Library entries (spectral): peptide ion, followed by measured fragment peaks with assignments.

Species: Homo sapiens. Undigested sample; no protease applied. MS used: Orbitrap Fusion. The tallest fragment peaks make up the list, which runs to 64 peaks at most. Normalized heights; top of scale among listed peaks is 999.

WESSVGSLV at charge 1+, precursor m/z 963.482
mz=159.092; h=994; ann=imm(W)
mz=159.112; h=79
mz=170.060; h=142
mz=173.443; h=105
mz=187.087; h=70
mz=187.108; h=93
mz=201.124; h=102
mz=216.102; h=216
mz=225.102; h=74
mz=226.119; h=95; ann=int(SVG-H2O)
mz=231.171; h=126; ann=y2
mz=240.135; h=207
mz=244.108; h=90
mz=244.129; h=148; ann=int(SVG)
mz=256.129; h=185
mz=286.103; h=206
mz=286.155; h=99
mz=288.134; h=247; ann=a2
mz=295.141; h=72
mz=299.103; h=310
mz=313.151; h=160
mz=316.129; h=999; ann=b2
mz=329.219; h=107
mz=331.161; h=123; ann=int(SSVG)
mz=339.166; h=87
mz=339.202; h=101
mz=340.129; h=109
mz=352.165; h=71
mz=357.178; h=108
mz=357.213; h=135; ann=y4-H2O
mz=358.139; h=87
mz=367.159; h=91
mz=368.124; h=168
mz=370.176; h=121
mz=382.173; h=118
mz=385.150; h=155
mz=385.172; h=156
mz=386.135; h=150
mz=400.184; h=116
mz=403.161; h=315; ann=b3
mz=408.224; h=77
mz=426.236; h=85
mz=427.161; h=78
mz=437.146; h=129
mz=445.172; h=77
mz=454.173; h=291
mz=455.156; h=191
mz=457.208; h=76
mz=472.183; h=358; ann=b4-H2O
mz=473.167; h=78
mz=490.194; h=120; ann=b4
mz=495.258; h=110
mz=513.269; h=86
mz=526.230; h=189
mz=543.256; h=118
mz=544.241; h=98
mz=553.242; h=72
mz=554.224; h=73
mz=561.267; h=116; ann=a5
mz=571.252; h=145; ann=b5-H2O
mz=589.261; h=91; ann=b5
mz=697.292; h=92
mz=715.304; h=106; ann=b7-H2O
mz=828.387; h=85; ann=b8-H2O
Certainty: firm, 99%

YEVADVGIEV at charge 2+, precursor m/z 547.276
mz=102.055; h=40; ann=imm(E)
mz=118.086; h=54; ann=y1
mz=119.049; h=17
mz=129.102; h=118
mz=136.076; h=661; ann=imm(Y)
mz=147.044; h=21
mz=169.134; h=19
mz=173.439; h=14
mz=183.113; h=27
mz=197.128; h=23
mz=201.124; h=21
mz=202.086; h=75
mz=203.103; h=13
mz=220.097; h=16
mz=226.155; h=285
mz=229.119; h=86; ann=y2-H2O
mz=230.150; h=15
mz=231.098; h=49
mz=247.108; h=21
mz=247.130; h=35; ann=y2
mz=265.118; h=779; ann=a2
mz=265.166; h=17
mz=276.087; h=16
mz=293.113; h=762; ann=b2
mz=309.193; h=24
mz=325.224; h=52
mz=327.203; h=92
mz=351.687; h=31
mz=359.192; h=15
mz=360.140; h=73
mz=369.177; h=14
mz=387.188; h=52
mz=392.182; h=26; ann=b3
mz=420.226; h=16
mz=426.272; h=42
mz=428.251; h=24
mz=438.235; h=49
mz=456.246; h=104
mz=459.208; h=25
mz=470.225; h=15
mz=477.219; h=43
mz=488.233; h=32
mz=498.220; h=14
mz=516.231; h=36
mz=537.304; h=32
mz=539.283; h=16
mz=555.315; h=58
mz=557.293; h=64
mz=567.278; h=55
mz=585.288; h=286
mz=587.304; h=28
mz=603.299; h=60
mz=605.315; h=112
mz=656.364; h=25
mz=666.346; h=42
mz=684.358; h=276; ann=y7-H2O
mz=702.369; h=999; ann=y7
mz=783.425; h=54; ann=y8-H2O
mz=801.436; h=327; ann=y8
mz=813.397; h=14
mz=847.421; h=28; ann=b8
mz=912.469; h=44; ann=y9-H2O
mz=930.478; h=32; ann=y9
mz=976.467; h=38; ann=b9
Certainty: firm, 99%

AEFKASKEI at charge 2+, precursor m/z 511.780
mz=102.055; h=135; ann=imm(E)
mz=110.071; h=126
mz=120.081; h=228; ann=imm(F)
mz=129.102; h=999
mz=130.086; h=43
mz=132.102; h=83; ann=y1
mz=136.076; h=62
mz=145.097; h=44
mz=147.113; h=54
mz=155.081; h=150
mz=157.134; h=57
mz=159.092; h=263
mz=173.092; h=380; ann=a2
mz=173.129; h=474
mz=173.441; h=222
mz=197.129; h=192
mz=199.143; h=38
mz=201.087; h=307; ann=b2
mz=201.124; h=272
mz=216.134; h=82
mz=243.134; h=130; ann=y2-H2O
mz=266.160; h=41
mz=274.188; h=55
mz=276.170; h=242
mz=287.171; h=47; ann=int(KAS)
mz=313.836; h=62
mz=313.861; h=70
mz=313.885; h=37
mz=315.169; h=38
mz=327.167; h=41
mz=348.154; h=34; ann=b3
mz=389.240; h=41; ann=y3
mz=392.702; h=41
mz=398.204; h=95
mz=401.709; h=49
mz=416.213; h=81; ann=int(ASKE)
mz=417.873; h=40
mz=417.906; h=40
mz=425.265; h=45
mz=429.270; h=117
mz=446.231; h=34; ann=b8^2+
mz=456.189; h=54
mz=476.271; h=55; ann=y4
mz=522.279; h=44
mz=526.299; h=53
mz=539.306; h=196
mz=547.305; h=147; ann=y5
mz=562.337; h=101
mz=599.291; h=51
mz=623.341; h=37
mz=649.409; h=67
mz=673.368; h=201
mz=675.405; h=210; ann=y6
mz=691.379; h=62
mz=719.048; h=43
mz=721.423; h=49
mz=722.427; h=322
mz=754.395; h=54
mz=762.414; h=63; ann=b7
mz=821.495; h=306
mz=822.472; h=177; ann=y7
mz=850.524; h=68
mz=871.773; h=68
mz=871.883; h=94
Certainty: firm, 99%

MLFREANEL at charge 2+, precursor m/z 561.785
mz=102.055; h=137; ann=imm(E)
mz=104.053; h=264; ann=imm(M)
mz=120.081; h=187; ann=imm(F)
mz=129.102; h=48
mz=132.102; h=159; ann=y1
mz=147.113; h=27
mz=159.113; h=93
mz=172.116; h=270
mz=173.092; h=27
mz=183.113; h=48
mz=197.129; h=111
mz=200.140; h=28
mz=216.098; h=27; ann=int(NE-CO)
mz=217.137; h=712; ann=a2
mz=226.083; h=35; ann=int(NE-H2O)
mz=243.134; h=179; ann=y2-H2O
mz=244.093; h=49; ann=int(NE)
mz=245.132; h=125; ann=b2
mz=277.119; h=31
mz=287.151; h=64
mz=304.177; h=28; ann=int(FR)
mz=416.194; h=43
mz=487.229; h=28; ann=b8-H2O^2+
mz=504.255; h=30; ann=int(FREA)
mz=521.279; h=32
mz=548.303; h=96; ann=b4
mz=590.308; h=32
mz=600.269; h=43
mz=617.342; h=28
mz=618.300; h=171
mz=649.349; h=101; ann=a5
mz=659.447; h=43
mz=660.320; h=28; ann=b5-NH3
mz=677.345; h=117; ann=b5
mz=714.345; h=74; ann=y6-NH3
mz=719.348; h=148
mz=720.389; h=199; ann=a6
mz=730.314; h=90
mz=731.375; h=220; ann=y6
mz=747.343; h=253
mz=748.388; h=212; ann=b6
mz=765.348; h=106
mz=765.431; h=25
mz=791.430; h=26
mz=815.406; h=41
mz=817.402; h=61
mz=824.424; h=29
mz=832.432; h=91
mz=834.431; h=256; ann=a7
mz=843.401; h=188
mz=845.400; h=45; ann=b7-NH3
mz=846.496; h=46
mz=860.428; h=217; ann=y7-H2O
mz=861.412; h=367; ann=y7-NH3
mz=862.425; h=979; ann=b7
mz=878.438; h=999; ann=y7
mz=894.488; h=27
mz=935.557; h=66
mz=957.399; h=35
mz=963.473; h=596
mz=973.515; h=42; ann=y8-H2O
mz=974.490; h=157; ann=y8-NH3
mz=991.481; h=332
mz=992.444; h=51
Certainty: firm, 99%

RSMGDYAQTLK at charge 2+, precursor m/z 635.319
mz=100.612; h=31
mz=101.071; h=59; ann=imm(Q)
mz=104.053; h=66; ann=imm(M)
mz=109.131; h=27
mz=110.260; h=34
mz=120.081; h=64
mz=126.984; h=39
mz=127.973; h=36
mz=128.027; h=44
mz=129.102; h=211; ann=y1-H2O
mz=130.086; h=170; ann=y1-NH3
mz=136.076; h=174; ann=imm(Y)
mz=140.397; h=42
mz=147.113; h=205; ann=y1
mz=157.490; h=40
mz=161.092; h=42
mz=161.115; h=40
mz=166.086; h=126
mz=172.824; h=46
mz=173.438; h=999
mz=173.448; h=352
mz=182.350; h=48
mz=187.144; h=74
mz=196.060; h=54
mz=209.317; h=46
mz=212.102; h=63
mz=218.772; h=54
mz=232.936; h=55
mz=248.522; h=59
mz=260.197; h=140; ann=y2
mz=292.872; h=58
mz=314.543; h=64
mz=314.579; h=74
mz=314.602; h=92
mz=391.168; h=99; ann=b7^2+
mz=418.791; h=83
mz=418.837; h=69
mz=467.670; h=74
mz=503.796; h=70
mz=530.203; h=138; ann=b5-NH3
mz=547.230; h=629; ann=b5
mz=559.536; h=80
mz=710.292; h=666; ann=b6
mz=754.339; h=105
mz=756.360; h=85
mz=781.330; h=798; ann=b7
mz=798.342; h=94
mz=873.953; h=120
mz=881.395; h=159; ann=a8
mz=909.393; h=759; ann=b8
mz=935.558; h=91
mz=966.416; h=142
mz=982.443; h=133; ann=a9
mz=992.424; h=126; ann=b9-H2O
mz=993.424; h=331
mz=1010.441; h=110; ann=b9
mz=1011.442; h=389
mz=1078.493; h=125
mz=1084.949; h=128
mz=1096.526; h=160
mz=1185.924; h=112
Certainty: firm, 99%